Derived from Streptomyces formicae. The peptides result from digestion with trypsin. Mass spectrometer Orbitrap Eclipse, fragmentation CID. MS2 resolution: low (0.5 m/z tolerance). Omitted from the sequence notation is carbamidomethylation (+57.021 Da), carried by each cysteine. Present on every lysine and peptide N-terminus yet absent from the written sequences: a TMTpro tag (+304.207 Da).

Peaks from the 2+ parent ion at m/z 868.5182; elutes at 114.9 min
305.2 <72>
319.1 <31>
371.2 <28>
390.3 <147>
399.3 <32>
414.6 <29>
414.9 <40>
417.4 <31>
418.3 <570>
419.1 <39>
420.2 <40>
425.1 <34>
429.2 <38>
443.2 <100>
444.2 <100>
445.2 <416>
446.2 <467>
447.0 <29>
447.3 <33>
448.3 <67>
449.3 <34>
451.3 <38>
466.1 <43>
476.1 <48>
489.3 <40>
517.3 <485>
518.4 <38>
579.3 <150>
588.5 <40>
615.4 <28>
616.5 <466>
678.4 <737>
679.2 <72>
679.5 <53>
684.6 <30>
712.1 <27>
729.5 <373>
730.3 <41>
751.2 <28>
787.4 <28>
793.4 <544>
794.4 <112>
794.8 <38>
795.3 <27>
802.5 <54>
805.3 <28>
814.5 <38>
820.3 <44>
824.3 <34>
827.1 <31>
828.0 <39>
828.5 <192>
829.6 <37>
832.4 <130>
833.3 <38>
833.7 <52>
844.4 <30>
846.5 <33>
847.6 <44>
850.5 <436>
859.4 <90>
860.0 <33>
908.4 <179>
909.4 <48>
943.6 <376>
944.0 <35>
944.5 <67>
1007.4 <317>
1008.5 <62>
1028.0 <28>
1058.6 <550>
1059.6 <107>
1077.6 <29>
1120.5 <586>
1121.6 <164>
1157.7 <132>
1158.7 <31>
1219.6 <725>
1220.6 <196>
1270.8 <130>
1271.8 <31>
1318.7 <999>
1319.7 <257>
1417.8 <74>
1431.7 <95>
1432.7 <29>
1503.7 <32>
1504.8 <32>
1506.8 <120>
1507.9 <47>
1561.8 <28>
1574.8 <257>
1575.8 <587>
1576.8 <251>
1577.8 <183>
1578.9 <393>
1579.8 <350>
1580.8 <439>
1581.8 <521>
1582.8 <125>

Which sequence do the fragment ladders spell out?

The precursor ion (m/z 868.5182, charge 2+) has a neutral mass of 1735.022 Da.

Reading the y ions from the C-terminus, with water plus a proton (19.018) as the start:
y? 319.1: +300.1 = a gap that may be H + Y, or N + W (this step gives no order)
y? 466.1: +147.0 = F
y? 579.3: +113.2 = L/I
y? 678.4: +99.1 = V
y? 793.4: +115.0 = D
y? 908.4: +115.0 = D
y? 1007.4: +99.0 = V
y? 1120.5: +113.1 = L/I
y? 1219.6: +99.1 = V
y? 1318.7: +99.1 = V
Interval from the last y ion to the full peptide (MH+): 417.3 = L/I with the terminal +304.21

b ladder, read from the N-terminal end, beginning with a proton (1.007):
b1 418.3: +417.3 = L/I with the terminal +304.21
b2 517.3: +99.0 = V
b3 616.5: +99.2 = V
b4 729.5: +113.0 = L/I
b5 828.5: +99.0 = V
b6 943.6: +115.1 = D
b7 1058.6: +115.0 = D
b8 1157.7: +99.1 = V
b9 1270.8: +113.1 = L/I
b10 1417.8: +147.0 = F
b12 1561.8: +144.0 = a gap that may be G + S (this step gives no order)
Last b -> MH+ - H2O (whole peptide): 156.2 = R

These singly charged ions give only part of the sequence: LVVLVDDVLF(144.0 Da)R. I and L are not distinguished.

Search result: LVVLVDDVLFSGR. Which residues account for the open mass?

144.0 Da is SG, whose residues add up to 144.053.
Its calculated mass is 1735.020 Da, and the precursor gives 1735.022.

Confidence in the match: almost certain
What each peak is: 319.1 is y3 | 390.3 is a1 | 418.3 is b1 | 419.1 is b1 isotope | 448.3 is y4-H2O | 466.1 is y4 | 489.3 is a2 | 517.3 is b2 | 518.4 is b2 isotope | 579.3 is y5 | 588.5 is a3 | 616.5 is b3 | 678.4 is y6 | 729.5 is b4 | 793.4 is y7 | 794.4 is y7 isotope | 828.5 is b5 | 829.6 is b5 isotope | 859.4 is precursor-H2O++ | 908.4 is y8 | 909.4 is y8 isotope | 943.6 is b6 | 1007.4 is y9 | 1008.5 is y9 isotope | 1058.6 is b7 | 1059.6 is b7 isotope | 1120.5 is y10 | 1121.6 is y10 isotope | 1157.7 is b8 | 1158.7 is b8 isotope | 1219.6 is y11 | 1220.6 is y11 isotope | 1270.8 is b9 | 1271.8 is b9 isotope | 1318.7 is y12 | 1319.7 is y12 isotope | 1417.8 is b10 | 1561.8 is b12